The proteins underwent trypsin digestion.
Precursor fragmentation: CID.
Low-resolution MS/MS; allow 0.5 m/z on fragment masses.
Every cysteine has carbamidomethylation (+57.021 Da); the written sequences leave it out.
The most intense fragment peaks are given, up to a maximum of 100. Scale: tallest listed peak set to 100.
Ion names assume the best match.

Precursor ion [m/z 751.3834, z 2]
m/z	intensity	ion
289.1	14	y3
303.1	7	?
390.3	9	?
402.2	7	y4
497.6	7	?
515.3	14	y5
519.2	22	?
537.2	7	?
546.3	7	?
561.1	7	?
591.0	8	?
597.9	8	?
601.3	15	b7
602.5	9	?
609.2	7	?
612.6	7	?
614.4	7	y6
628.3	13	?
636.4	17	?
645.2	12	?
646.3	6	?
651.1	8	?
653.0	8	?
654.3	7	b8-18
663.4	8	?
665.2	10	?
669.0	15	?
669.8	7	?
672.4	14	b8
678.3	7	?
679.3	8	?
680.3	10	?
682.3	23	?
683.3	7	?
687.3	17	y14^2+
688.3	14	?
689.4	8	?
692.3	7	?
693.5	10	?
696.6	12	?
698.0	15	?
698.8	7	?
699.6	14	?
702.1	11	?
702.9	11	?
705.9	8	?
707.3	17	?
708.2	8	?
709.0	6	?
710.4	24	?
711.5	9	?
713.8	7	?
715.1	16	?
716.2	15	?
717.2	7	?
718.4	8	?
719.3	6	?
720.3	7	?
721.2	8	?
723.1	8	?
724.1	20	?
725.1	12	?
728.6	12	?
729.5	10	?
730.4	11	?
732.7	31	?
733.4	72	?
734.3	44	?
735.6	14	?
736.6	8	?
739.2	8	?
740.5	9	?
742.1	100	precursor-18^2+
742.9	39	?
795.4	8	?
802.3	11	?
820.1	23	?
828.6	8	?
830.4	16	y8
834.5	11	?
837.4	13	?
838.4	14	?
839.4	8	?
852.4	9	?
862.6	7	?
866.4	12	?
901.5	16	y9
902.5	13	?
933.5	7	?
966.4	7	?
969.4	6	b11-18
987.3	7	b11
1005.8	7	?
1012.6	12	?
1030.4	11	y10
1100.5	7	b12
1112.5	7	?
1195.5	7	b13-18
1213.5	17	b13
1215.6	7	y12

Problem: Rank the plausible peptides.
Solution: GAASGQEADTVLLGGR
Confidence: 99%
Competing matches: none found

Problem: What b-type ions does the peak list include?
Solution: b7, b8, b11, b12 and b13.

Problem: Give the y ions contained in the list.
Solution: y3, y4, y5, y6, y8, y9, y10, y12 and y14.

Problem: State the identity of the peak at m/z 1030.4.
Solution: The peak at m/z 1030.4 is the ion y10, which here means the last 10 residues (EADTVLLGGR), charge 1+.

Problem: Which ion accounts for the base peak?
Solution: Assignment for m/z 742.1: precursor-18^2+, i.e. the whole peptide after loss of water.